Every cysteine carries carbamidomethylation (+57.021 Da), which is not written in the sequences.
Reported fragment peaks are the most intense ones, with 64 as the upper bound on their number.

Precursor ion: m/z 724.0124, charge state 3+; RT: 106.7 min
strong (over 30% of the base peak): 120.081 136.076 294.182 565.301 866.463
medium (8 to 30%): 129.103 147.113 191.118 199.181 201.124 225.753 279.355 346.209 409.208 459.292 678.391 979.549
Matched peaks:
Imm-F	120.081
y_1-H2O+	129.103
Imm-Y	136.076
y_1+	147.113
a_2+	191.118
internal IS	201.124
y_2+	294.182
y_3+	409.208
y_5+	565.301
y_6+	678.391
y_8+	866.463
y_9+	979.549
First choice: FADDSYLESYISTIGVDFK (prob. 90%)
Modifications: none
Calculated mass: 2169.0154 Da
Matched intensity: 85%
Cleavages seen: 7 of 18
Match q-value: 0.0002
Order taken from the database: F1-Y10, S12-T13, G15-V16

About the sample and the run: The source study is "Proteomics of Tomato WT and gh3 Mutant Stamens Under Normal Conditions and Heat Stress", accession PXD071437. Sample: Solanum lycopersicum. The sample: strain: Micro-Tom; material: stamens from 10 mm floral buds. Digestion: trypsin. Data acquired on Q Exactive.